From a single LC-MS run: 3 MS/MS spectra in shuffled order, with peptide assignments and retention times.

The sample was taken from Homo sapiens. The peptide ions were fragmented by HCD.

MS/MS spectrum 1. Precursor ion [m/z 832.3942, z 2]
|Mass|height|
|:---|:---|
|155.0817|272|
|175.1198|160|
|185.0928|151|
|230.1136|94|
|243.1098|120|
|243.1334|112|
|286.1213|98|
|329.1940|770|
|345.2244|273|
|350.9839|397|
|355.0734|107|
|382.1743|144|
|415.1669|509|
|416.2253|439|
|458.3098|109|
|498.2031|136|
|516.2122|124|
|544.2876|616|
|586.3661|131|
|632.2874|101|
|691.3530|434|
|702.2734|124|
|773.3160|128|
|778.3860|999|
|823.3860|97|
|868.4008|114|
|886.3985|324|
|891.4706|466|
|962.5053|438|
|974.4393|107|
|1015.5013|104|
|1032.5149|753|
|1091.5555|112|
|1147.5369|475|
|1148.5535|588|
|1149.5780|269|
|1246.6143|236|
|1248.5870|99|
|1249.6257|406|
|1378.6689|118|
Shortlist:
1) PGMETGEALSFGASPGR (confidence 99%)
Peak annotations:
155.0817 b2
175.1198 y1
185.0928 internal SP
286.1213 b3
329.1940 y3
415.1669 b4
416.2253 y4
498.2031 b5-H2O
516.2122 b5
544.2876 y6
691.3530 y7
702.2734 b7
773.3160 b8
778.3860 y8
823.3860 precursor-H2O++
868.4008 b9-H2O
886.3985 b9
891.4706 y9
962.5053 y10
1091.5555 y11
1249.6257 y13
1378.6689 y14
RT: 42.9 min

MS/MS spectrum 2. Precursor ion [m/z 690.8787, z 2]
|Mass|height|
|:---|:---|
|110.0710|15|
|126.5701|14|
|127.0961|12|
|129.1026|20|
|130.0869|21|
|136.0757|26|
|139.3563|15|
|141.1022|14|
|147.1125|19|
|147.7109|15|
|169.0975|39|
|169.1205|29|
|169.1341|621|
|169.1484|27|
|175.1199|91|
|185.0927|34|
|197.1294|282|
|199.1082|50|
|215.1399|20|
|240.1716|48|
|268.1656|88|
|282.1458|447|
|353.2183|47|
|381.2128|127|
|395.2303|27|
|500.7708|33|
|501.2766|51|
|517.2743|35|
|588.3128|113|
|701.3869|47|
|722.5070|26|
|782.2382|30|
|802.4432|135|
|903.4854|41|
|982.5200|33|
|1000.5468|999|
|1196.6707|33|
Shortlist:
1) [+42.0106]-AAPVPTTLAQVDR (confidence 99%)
Peak annotations:
141.1022 internal AP-CO
169.0975 internal AP
169.1341 internal PV-CO
175.1199 y1
185.0927 b2
197.1294 internal PV
199.1082 internal PT
215.1399 internal TL
268.1656 internal APV
282.1458 b3
353.2183 a4
381.2128 b4
395.2303 internal PVPT
500.7708 y9++
517.2743 y4
588.3128 y5
701.3869 y6
802.4432 y7
903.4854 y8
1000.5468 y9
1196.6707 y11
RT: 44.9 min

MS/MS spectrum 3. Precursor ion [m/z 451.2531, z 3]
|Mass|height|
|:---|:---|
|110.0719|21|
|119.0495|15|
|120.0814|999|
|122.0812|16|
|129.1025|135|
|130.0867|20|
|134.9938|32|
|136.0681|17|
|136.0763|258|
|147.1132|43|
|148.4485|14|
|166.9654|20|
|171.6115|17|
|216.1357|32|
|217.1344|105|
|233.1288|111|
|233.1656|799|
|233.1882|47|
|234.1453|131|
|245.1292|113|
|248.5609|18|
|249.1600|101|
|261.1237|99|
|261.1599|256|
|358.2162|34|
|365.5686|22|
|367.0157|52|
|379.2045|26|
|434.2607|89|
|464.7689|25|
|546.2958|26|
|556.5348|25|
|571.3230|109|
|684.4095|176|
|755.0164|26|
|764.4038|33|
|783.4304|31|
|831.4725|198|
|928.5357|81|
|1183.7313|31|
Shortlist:
1) FLYPFLHTVSK (confidence 99%)
Peak annotations:
110.0719 imm. H
120.0814 imm. F
129.1025 y1-H2O
130.0867 y1-NH3
136.0763 imm. Y
147.1132 y1
216.1357 y2-H2O
217.1344 internal PF-CO
233.1288 internal YP-CO
233.1656 a2
234.1453 y2
245.1292 internal PF
261.1237 internal YP
261.1599 b2
358.2162 internal PFL
434.2607 y4
464.7689 y8++
546.2958 y9++
571.3230 y5
684.4095 y6
831.4725 y7
928.5357 y8
RT: 50.9 min